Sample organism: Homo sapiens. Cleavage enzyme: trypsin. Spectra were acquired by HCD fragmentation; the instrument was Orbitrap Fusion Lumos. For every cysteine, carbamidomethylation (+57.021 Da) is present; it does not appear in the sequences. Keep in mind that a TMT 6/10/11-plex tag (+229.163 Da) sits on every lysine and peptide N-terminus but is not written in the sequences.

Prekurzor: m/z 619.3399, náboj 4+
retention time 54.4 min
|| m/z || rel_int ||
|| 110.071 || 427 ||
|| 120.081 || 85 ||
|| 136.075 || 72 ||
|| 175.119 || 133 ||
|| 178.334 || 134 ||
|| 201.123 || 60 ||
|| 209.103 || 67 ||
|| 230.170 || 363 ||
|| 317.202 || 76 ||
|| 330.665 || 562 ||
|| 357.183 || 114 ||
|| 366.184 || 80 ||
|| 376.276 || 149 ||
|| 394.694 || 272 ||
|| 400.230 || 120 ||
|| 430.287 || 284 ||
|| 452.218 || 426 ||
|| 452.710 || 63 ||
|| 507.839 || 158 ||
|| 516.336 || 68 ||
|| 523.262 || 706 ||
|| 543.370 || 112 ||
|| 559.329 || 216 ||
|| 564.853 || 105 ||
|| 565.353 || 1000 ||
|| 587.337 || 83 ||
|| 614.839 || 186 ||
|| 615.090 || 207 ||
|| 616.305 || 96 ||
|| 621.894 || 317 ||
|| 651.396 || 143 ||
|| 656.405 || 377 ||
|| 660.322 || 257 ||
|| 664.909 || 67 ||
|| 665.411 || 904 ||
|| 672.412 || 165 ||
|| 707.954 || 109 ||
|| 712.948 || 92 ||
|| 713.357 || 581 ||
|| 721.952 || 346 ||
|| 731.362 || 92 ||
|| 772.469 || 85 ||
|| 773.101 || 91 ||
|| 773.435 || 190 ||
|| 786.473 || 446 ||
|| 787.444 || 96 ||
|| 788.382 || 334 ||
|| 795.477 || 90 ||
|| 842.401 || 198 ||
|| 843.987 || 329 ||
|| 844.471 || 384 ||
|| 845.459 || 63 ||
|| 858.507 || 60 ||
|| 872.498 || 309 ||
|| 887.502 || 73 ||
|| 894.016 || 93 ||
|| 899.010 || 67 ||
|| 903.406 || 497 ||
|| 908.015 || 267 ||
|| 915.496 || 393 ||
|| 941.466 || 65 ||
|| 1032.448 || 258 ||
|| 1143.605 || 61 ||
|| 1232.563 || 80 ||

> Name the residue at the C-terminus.
Arginine, written R.

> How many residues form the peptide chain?
18 amino acid residues.

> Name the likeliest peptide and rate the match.
SLLNKDLSLEN(deam)GAHAYNR (confidence 0.99)

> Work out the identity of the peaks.
175.12 = y1, 523.26 = y4, 660.32 = y5, 330.67 = y5(2+), 731.36 = y6, 366.18 = y6(2+), 788.38 = y7, 394.69 = y7(2+), 903.41 = y8, 1032.45 = y9, 1232.56 = y11, 317.20 = b1, 430.29 = b2, 543.37 = b3, 507.84 = b5(2+), 565.35 = b6(2+), 621.89 = b7(2+), 665.41 = b8(2+), 721.95 = b9(2+), 786.47 = b10(2+), 843.99 = b11(2+), 872.50 = b12(2+), 908.02 = b13(2+), 656.41 = b8-18(2+), 712.95 = b9-18(2+), 899.01 = b13-18(2+), 614.84 = p-18(4+), 615.09 = p-17(4+), 201.12 = int LS, 209.10 = int AH, 587.34 = int NKD, 110.07 = immonium H, 136.08 = immonium Y, 230.17 = intact tag

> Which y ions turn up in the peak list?
y1, y4, y5, y6, y7, y8, y9 and y11.

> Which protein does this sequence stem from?
DNA (cytosine-5)-methyltransferase 1 (DNMT1, P26358), residues 84 to 101.